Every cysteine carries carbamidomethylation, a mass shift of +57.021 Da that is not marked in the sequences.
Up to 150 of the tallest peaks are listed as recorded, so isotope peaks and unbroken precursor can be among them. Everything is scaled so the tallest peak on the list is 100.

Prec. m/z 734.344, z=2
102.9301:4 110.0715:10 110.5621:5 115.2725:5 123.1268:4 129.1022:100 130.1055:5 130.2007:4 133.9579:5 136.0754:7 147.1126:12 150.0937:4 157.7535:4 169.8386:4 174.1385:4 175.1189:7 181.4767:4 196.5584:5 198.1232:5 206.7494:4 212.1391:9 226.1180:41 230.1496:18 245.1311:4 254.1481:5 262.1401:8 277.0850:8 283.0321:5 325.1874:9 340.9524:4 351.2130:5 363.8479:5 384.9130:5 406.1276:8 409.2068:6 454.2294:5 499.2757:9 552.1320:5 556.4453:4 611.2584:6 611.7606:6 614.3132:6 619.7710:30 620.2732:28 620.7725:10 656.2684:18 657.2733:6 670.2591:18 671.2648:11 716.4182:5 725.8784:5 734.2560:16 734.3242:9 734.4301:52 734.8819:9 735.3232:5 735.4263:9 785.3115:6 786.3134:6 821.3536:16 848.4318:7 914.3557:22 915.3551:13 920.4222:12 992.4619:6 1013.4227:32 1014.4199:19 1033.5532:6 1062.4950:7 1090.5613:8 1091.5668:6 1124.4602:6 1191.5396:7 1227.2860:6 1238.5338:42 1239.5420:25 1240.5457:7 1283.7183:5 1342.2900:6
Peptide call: TKPQVEESCFDK (prob. 99%)
Elemental formula: C62H98N16O23S
Calculated mass: 1466.6711 Da
Cleavages seen: 8 of 11
Protein: Fibronectin (FN1, A0A671XRQ1)
Species: Sparus aurata
Precursor neutral mass: 1466.673 Da
Fragment matches: y1 +K = 147.1126 | y2 +D = 262.1401 | y3 +F = 409.2068 | y5 +SC = 656.2684 | y6 +E = 785.3115 | y7 +E = 914.3557 | y8 +V = 1013.4227 | y10 +PQ = 1238.5338 | y10++ = 619.7710 | b2 +TK = 230.1496 | y1-H2O = 129.1022 | y9-NH3 = 1124.4602 | y10-NH3++ = 611.2584 | b2-H2O = 212.1391 | internal PQV = 325.1874 | internal PQVE = 454.2294 | y1-H2O iso1 = 130.1055 | y10-NH3++ iso1 = 611.7606 | y10++ iso1 = 620.2732 | y10++ iso2 = 620.7725 | y5 iso1 = 657.2733 | y6 iso1 = 786.3134 | y7 iso1 = 915.3551 | y8 iso1 = 1014.4199 | y10 iso1 = 1239.5420 | y10 iso2 = 1240.5457

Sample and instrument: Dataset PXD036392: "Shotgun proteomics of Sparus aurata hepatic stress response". Taxonomy: Sparus aurata. Label-free shotgun proteomics of gilthead seabream liver to characterise the hepatic stress response. Three separate trials (overcrowding, repeated net handling with air exposure, and hypoxia) each compared a control group with a challenged group in triplicate tanks, with two fish sampled per tank. The proteins were cleaved with trypsin. The measurements were made on Q Exactive.